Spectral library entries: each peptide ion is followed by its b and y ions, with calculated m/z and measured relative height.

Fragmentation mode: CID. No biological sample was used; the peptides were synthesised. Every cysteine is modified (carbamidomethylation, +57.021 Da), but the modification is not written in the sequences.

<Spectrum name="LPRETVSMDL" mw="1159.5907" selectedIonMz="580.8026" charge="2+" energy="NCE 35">
<m_z>515.255 696.404 914.476 247.129 783.436 524.261 465.201 1029.503 378.169 457.742 564.270 597.336 367.245 496.288 1047.514 392.222 950.461</m_z>
<I>100 29 26 19 13 10 9 8 5 5 5 4 2 2 2 1 1</I>
<ion>"b9++" "b6" "b8" "y2" "b7" "y9++" "y4" "b9" "y3" "b8++" "y5" "b5" "b3" "b4" "y9" "b7++" "y8"</ion>
</Spectrum>

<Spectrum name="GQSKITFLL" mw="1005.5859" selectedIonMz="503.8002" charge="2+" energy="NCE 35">
<m_z>438.253 875.499 762.414 821.513 615.346 245.186 392.254 475.289 401.214 514.298 186.087 493.302 734.481 273.119 606.386 381.711</m_z>
<I>100 55 40 37 24 18 17 16 14 11 10 6 6 4 4 3</I>
<ion>"b8++" "b8" "b7" "y7" "b6" "y2" "y3" "y8++" "b4" "b5" "b2" "y4" "y6" "b3" "y5" "b7++"</ion>
</Spectrum>

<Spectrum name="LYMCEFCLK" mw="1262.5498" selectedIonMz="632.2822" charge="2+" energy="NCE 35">
<m_z>987.410 494.208 856.369 277.155 575.740 567.296 696.339 568.226 420.228 697.268 1117.452 408.195 844.337 1004.367 1150.473 260.197 428.688</m_z>
<I>100 55 53 27 19 18 17 13 11 10 8 5 5 5 4 3 1</I>
<ion>"y7" "y7++" "y6" "b2" "y8++" "y4" "y5" "b4" "y3" "b5" "b8" "b3" "b6" "b7" "y8" "y2" "y6++"</ion>
</Spectrum>

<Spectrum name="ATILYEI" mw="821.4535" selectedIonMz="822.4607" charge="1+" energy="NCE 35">
<m_z>691.366 562.324 399.260 537.292 650.376 424.208 286.176 261.145</m_z>
<I>100 60 23 18 11 10 4 1</I>
<ion>"b6" "b5" "b4" "y4" "y5" "y3" "b3" "y2"</ion>
</Spectrum>

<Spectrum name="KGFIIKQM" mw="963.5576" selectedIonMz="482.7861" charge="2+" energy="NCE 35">
<m_z>687.455 559.360 836.470 260.152 406.212 446.276 519.296 408.261 278.117 390.228 632.380 779.448 815.514 418.739 150.058 316.694 333.192 186.124 344.231 280.184</m_z>
<I>100 49 43 36 23 20 19 17 16 14 10 10 8 7 4 4 4 3 2 1</I>
<ion>"b6" "b5" "y7" "y4++" "y3" "b4" "y4" "b7++" "y2" "y6++" "y5" "y6" "b7" "y7++" "y1" "y5++" "b3" "b2" "b6++" "b5++"</ion>
</Spectrum>

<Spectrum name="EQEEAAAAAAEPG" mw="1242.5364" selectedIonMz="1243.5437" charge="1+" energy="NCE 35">
<m_z>1071.459 942.416 871.379 800.342 729.305</m_z>
<I>100 19 14 7 3</I>
<ion>"b11" "b10" "b9" "b8" "b7"</ion>
</Spectrum>

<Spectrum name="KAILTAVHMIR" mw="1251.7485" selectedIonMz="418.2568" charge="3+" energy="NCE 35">
<m_z>562.834 278.655 527.355 470.773 556.302 328.189 827.456 288.203 598.392 655.371 175.119 697.461 726.408 363.708 157.115 419.243 940.540 200.139 313.223 426.307 483.284 539.826 299.700 414.231</m_z>
<I>100 60 52 50 46 19 13 12 12 12 11 11 8 7 5 5 5 3 2 2 2 2 1 1</I>
<ion>"y10++" "y4++" "b5" "y8++" "y4" "y5++" "y7" "y2" "b6" "y5" "y1" "b7" "y6" "y6++" "b3++" "y3" "y8" "b2" "b3" "b4" "b9++" "b10++" "b6++" "y7++"</ion>
</Spectrum>

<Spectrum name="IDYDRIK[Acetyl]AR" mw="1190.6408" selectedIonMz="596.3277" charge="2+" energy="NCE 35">
<m_z>482.272 343.227 473.753 529.346 946.499 1017.536 416.262 539.786 663.310</m_z>
<I>100 22 4 4 3 3 2 1 1</I>
<ion>"y7++" "y5++" "b7++" "y4" "b7" "b8" "y3" "y8++" "b5"</ion>
</Spectrum>

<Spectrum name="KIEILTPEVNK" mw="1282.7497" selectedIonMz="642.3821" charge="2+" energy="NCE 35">
<m_z>1042.578 687.367 800.451 586.320 1155.662 913.535 597.397 698.445 1023.608 569.329 924.540 484.313 360.224 261.156 1137.651 371.229 242.186 457.271 489.267 578.335</m_z>
<I>100 84 79 73 59 51 40 38 25 21 21 19 14 12 12 9 7 5 3 1</I>
<ion>"y9" "y6" "y7" "y5" "y10" "y8" "b5" "b6" "b9" "b10++" "b8" "b4" "y3" "y2" "b10" "b3" "b2" "y8++" "y4" "y10++"</ion>
</Spectrum>